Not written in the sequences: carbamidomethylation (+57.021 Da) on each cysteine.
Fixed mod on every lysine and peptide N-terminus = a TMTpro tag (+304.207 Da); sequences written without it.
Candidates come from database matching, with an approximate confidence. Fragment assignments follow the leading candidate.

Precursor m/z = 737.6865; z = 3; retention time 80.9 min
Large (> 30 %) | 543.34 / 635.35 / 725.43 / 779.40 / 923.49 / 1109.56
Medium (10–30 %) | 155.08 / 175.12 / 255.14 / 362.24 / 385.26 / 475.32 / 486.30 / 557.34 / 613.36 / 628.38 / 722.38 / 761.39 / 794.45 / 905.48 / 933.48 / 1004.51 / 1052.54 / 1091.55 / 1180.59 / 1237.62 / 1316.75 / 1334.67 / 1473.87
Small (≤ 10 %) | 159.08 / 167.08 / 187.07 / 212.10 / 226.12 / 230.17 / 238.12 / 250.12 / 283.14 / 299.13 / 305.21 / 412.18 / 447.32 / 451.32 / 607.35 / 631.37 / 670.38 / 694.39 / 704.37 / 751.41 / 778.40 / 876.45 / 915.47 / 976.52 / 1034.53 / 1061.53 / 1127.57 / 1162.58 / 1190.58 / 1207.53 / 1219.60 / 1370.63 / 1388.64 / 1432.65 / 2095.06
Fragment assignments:
155.08: int(GP)
159.08: int(GE-CO)
175.12: y(1)
187.07: int(GE)
212.10: int(GPG)
226.12: int(PGA)
255.14: y(2)-NH3
283.14: int(GPGA)
299.13: int(SGPG)
305.21: cleaved tag
362.24: b(1)
385.26: y(3)
412.18: int(PGAGE)
447.32: a(2)
475.32: b(2)
486.30: y(4)
557.34: y(5)
607.35: a(3)
628.38: y(6)
635.35: b(3)
694.39: a(4)
704.37: b(4)-H2O
722.38: b(4)
725.43: y(7)
751.41: a(5)
761.39: b(5)-H2O
779.40: b(5)
794.45: y(8)-H3PO4
876.45: b(6)
905.48: a(7)
915.47: b(7)-H2O
923.49: y(9)-H3PO4
933.48: b(7)
976.52: a(8)
1004.51: b(8)
1052.54: y(10)-H3PO4
1061.53: b(9)
1109.56: y(11)-H3PO4
1162.58: a(10)
1180.59: y(12)-H3PO4
1190.58: b(10)
1207.53: y(11)
1237.62: y(13)-H3PO4
1334.67: y(14)-H3PO4
1388.64: b(12)-H3PO4
1432.65: y(14)
Leading candidate: GLCSGPGAGEES[+79.9663]PAATLPR, 99%
Theoretical neutral mass: 2210.0363 Da; Mass error: +0.6 ppm; Bond coverage: 16 of 18; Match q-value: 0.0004; Protein's organism: Rattus norvegicus; Observed mass: 2210.038 Da; Order taken from the database: E11-S12, L17-P18

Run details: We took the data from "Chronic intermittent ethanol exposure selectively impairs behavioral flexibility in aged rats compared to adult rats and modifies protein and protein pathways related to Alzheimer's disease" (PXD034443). Source organism: Rattus norvegicus. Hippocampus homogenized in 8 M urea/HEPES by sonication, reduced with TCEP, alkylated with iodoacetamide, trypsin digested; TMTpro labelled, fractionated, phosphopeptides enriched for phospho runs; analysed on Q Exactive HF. Recorded for this sample: material: hippocampus; time: young adult (8 weeks old at start); extract: phosphopeptide enrichment; tmt mix: ethanol gavage and water gavage rats; fraction: 10. Proteins were cut into peptides with trypsin. Run on Q Exactive HF.